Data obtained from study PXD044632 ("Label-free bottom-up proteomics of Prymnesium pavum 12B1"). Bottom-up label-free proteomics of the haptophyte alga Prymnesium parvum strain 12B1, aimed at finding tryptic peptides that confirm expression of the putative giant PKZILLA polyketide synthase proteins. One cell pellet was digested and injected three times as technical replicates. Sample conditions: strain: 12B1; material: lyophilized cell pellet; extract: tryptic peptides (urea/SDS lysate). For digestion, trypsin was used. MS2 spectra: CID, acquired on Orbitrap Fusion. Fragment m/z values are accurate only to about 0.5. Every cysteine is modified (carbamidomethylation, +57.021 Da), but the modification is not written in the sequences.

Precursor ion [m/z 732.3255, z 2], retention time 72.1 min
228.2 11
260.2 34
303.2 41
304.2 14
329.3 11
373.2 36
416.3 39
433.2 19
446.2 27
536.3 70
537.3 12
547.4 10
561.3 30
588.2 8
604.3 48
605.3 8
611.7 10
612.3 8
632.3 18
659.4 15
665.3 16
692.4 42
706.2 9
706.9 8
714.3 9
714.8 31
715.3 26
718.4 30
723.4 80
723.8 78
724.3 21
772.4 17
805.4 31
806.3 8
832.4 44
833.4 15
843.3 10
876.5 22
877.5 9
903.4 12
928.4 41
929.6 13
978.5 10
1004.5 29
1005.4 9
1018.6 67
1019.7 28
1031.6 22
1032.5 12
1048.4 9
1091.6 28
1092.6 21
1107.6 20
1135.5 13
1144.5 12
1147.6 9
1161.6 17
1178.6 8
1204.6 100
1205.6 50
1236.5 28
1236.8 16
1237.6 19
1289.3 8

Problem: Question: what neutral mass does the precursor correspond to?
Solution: 1462.636 Da = 2 × (m/z − 1.00728).

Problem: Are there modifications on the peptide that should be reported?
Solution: Negative.

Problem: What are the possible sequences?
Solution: MQGEWNNGMLGAR
Chance of being right: 99%

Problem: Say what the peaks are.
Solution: 1204.6 = y11 | 723.4 = prec-H2O^2 | 1018.6 = y9 | 1205.6 = y11 isotope | 604.3 = y6 | 832.4 = y8 | 303.2 = y3 | 416.3 = y4 | 260.2 = b2 | 718.4 = y7 | 1019.7 = y9 isotope | 446.2 = b4 | 632.3 = b5 | 1161.6 = b10 | 833.4 = y8 isotope | 1144.5 = b10-NH3 | 228.2 = y2-H2O | 843.3 = b7-NH3 | 547.4 = y5 | 1147.6 = y10 | 1048.4 = b9 | 605.3 = y6 isotope

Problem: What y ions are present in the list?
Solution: y3, y4, y5, y6, y7, y8, y9, y10 and y11.

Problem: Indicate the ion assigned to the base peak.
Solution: For m/z 1204.6, the assignment is y11: the last 11 residues (GEWNNGMLGAR), charge 1+.

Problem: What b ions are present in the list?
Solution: b2, b4, b5, b9 and b10.

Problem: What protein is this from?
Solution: Ciliary microtubule inner protein 2A-C-like domain-containing protein (AB1Y20_002407, A0AB34JB08), residues 480 to 492.